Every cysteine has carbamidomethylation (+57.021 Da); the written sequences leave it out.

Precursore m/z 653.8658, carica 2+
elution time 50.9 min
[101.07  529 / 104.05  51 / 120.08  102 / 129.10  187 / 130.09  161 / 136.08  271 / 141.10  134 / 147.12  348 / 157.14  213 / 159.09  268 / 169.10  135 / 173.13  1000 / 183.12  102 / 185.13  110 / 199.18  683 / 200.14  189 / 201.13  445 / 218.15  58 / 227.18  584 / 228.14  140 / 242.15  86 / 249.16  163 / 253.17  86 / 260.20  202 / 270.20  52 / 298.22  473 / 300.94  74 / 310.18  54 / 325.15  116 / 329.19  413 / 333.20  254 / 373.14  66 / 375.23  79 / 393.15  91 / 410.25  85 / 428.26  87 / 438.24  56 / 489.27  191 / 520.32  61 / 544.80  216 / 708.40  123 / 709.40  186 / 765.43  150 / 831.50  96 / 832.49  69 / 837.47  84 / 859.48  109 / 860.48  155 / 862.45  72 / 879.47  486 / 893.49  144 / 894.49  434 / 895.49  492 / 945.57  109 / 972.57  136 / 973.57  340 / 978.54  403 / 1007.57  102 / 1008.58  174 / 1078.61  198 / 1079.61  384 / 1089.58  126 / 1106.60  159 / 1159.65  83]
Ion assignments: 147.12 [y1 +K] | 260.20 [y2 +L] | 375.23 [y3 +D] | 489.27 [y4 +N] | 765.43 [y6 +IY] | 879.47 [y7 +N] | 978.54 [y8 +V] | 1106.60 [y9 +Q] | 201.13 [b2 +SL] | 329.19 [b3 +Q] | 428.26 [b4 +V] | 129.10 [y1-H2O] | 130.09 [y1-NH3] | 862.45 [y7-NH3] | 1089.58 [y9-NH3] | 544.80 [y9-H2O^2] | 183.12 [b2-H2O] | 410.25 [b4-H2O] | 173.13 [a2] | 393.15 [YND internal] | 101.07 [immonium Q] | 136.08 [immonium Y]
Putative IDs:
  SLQVNIYNDLK (confidence 99%)
PTMs: none
Molecular formula: C58H95N15O19
Mass error: +18.5 ppm
Protein: Uncharacterized protein (CNY62_02905, A0A291BW23)
Protein positions: 105-115

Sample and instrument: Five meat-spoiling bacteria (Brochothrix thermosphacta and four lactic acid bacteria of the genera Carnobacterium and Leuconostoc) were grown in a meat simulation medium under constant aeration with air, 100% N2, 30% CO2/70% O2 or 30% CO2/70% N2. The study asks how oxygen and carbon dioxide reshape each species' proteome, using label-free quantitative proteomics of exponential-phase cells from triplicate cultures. Conditions of this sample: material: bacterial cells; medium: meat simulation medium; time: exponential growth phase. The protein sample was treated with trypsin for digestion. Fragmentation by HCD; spectra measured on Q Exactive HF-X.